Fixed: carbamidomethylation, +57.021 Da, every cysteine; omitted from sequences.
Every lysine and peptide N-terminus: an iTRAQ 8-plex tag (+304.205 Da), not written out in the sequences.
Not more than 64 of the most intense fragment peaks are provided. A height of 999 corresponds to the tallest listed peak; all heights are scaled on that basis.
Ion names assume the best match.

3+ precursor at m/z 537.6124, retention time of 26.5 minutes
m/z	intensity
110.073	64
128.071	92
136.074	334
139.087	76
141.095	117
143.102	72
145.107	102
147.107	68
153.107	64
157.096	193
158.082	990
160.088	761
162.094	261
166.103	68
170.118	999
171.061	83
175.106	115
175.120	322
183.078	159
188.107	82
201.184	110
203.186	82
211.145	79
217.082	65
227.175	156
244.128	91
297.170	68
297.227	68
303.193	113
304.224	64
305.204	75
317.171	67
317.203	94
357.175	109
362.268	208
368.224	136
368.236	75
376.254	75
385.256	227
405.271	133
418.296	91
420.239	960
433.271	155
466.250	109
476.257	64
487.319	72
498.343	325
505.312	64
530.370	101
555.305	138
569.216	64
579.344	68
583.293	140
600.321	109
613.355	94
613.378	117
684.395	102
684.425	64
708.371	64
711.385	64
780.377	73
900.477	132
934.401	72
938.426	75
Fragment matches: immonium Y (136.074), y_1 (175.120), y_3-NH3 (368.224), y_3 (385.256), b_1 (420.239), y_4 (498.343), a_2 (555.305), b_2 (583.293), y_5 (613.378), y_6 (684.395), b_4-H2O (780.377), y_8 (900.477)
Call: DYQSEADLPIR 0.99
Modified residues: only the fixed ones
Theoretical neutral mass: 1609.8255 Da
Explained intensity: 29%
Cleavages seen: 8 of 10
Measured neutral mass: 1609.815 Da
Order not fixed by the main ion series: S4-E5, P9-I10

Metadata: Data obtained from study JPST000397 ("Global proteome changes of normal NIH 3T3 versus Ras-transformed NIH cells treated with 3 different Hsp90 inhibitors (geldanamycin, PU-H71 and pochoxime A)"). The sample under study is from Mus musculus. Sample details: material: cultured fibroblast cells; time: 24 h treatment; medium: DMEM with 10% fetal bovine serum; mixed in run: normal NIH-3T3 and Ras-transformed NIH-3T3 cells treated with vehicle (DMSO), geldanamycin, PU-H71 or pochoxime A. The protease here was trypsin. Acquisition instrument: TripleTOF 5600.